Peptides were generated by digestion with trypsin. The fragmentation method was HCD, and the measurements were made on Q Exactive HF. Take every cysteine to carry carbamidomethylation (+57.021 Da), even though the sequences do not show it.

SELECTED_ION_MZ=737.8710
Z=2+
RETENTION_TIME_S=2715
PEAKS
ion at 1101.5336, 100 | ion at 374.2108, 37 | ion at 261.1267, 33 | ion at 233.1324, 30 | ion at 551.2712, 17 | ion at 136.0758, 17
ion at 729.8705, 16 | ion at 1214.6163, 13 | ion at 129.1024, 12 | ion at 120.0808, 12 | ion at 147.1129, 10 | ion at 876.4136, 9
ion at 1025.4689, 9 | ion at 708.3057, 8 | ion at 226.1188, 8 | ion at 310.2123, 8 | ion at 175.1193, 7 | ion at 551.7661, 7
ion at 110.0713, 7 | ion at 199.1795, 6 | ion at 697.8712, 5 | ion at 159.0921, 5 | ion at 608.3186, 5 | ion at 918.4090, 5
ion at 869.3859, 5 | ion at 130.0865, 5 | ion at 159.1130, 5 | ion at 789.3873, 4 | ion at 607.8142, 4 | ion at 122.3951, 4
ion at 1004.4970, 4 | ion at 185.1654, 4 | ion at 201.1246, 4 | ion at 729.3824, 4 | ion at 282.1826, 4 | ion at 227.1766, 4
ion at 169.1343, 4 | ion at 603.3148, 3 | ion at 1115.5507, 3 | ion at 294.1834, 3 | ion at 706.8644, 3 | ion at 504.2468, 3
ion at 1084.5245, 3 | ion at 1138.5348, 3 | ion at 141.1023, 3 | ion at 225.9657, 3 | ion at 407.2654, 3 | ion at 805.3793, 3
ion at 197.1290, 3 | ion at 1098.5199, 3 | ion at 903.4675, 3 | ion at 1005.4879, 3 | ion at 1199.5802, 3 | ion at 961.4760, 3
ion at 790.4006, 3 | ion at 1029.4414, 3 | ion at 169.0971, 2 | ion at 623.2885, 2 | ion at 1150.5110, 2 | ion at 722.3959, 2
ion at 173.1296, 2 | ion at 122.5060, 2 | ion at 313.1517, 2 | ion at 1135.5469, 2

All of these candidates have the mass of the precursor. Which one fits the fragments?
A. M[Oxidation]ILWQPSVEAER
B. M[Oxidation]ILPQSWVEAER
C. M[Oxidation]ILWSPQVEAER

B, that is, M[Oxidation]ILPQSWVEAER. Per candidate, the matched b and y ions number 9 for A, 11 for B and 9 for C.

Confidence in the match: 0.99
Labelled peaks: 175.1193 is y1, 504.2468 is y4, 603.3148 is y5, 789.3873 is y6, 876.4136 is y7, 1101.5336 is y9, 551.2712 is y9++, 1214.6163 is y10, 607.8142 is y10++, 261.1267 is b2, 374.2108 is b3, 197.1290 is b2-CH4SO, 310.2123 is b3-CH4SO, 407.2654 is b4-CH4SO, 233.1324 is a2, 199.1795 is IL-CO internal, 226.1188 is PQ internal, 227.1766 is IL internal, 313.1517 is PQS internal, 159.0921 is immonium W, 608.3186 is y10++ iso1